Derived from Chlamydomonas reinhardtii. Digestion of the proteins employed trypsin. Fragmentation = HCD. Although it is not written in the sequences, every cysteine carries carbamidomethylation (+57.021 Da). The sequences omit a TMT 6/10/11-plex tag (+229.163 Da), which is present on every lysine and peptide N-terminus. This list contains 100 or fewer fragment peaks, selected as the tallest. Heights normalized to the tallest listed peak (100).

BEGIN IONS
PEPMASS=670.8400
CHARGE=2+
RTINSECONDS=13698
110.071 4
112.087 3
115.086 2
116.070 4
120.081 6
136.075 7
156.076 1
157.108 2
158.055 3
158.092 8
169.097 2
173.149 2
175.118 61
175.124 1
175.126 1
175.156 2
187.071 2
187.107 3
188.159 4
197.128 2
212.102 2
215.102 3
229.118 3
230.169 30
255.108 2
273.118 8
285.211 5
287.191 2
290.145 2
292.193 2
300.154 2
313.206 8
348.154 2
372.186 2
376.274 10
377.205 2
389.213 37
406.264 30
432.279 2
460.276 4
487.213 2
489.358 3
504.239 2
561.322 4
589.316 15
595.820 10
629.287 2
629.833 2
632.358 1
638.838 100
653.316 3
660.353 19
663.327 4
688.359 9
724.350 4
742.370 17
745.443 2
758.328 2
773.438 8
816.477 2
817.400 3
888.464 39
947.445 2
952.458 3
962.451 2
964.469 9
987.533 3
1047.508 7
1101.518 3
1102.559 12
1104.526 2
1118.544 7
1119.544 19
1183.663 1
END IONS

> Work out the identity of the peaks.
  175.118 y1
  290.145 y2
  389.213 y3
  504.239 y4
  688.359 y6
  817.400 y7
  964.469 y8
  377.205 b1
  653.316 b3
  724.350 b4
  952.458 b6
  157.108 y1-18
  158.092 y1-17
  273.118 y2-17
  372.186 y3-17
  487.213 y4-17
  947.445 y8-17
  460.276 b2-64
  589.316 b3-64
  660.353 b4-64
  773.438 b5-64
  888.464 b6-64
  987.533 b7-64
  1102.559 b8-64
  638.838 parent-64^2
  300.154 internal-ALD
  348.154 internal-FEA
  112.087 immonium R-17
  120.081 immonium F
  230.169 whole tag

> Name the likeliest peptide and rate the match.
M(ox)FEALDVDR
Probability: 99%

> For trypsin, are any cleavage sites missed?
Zero.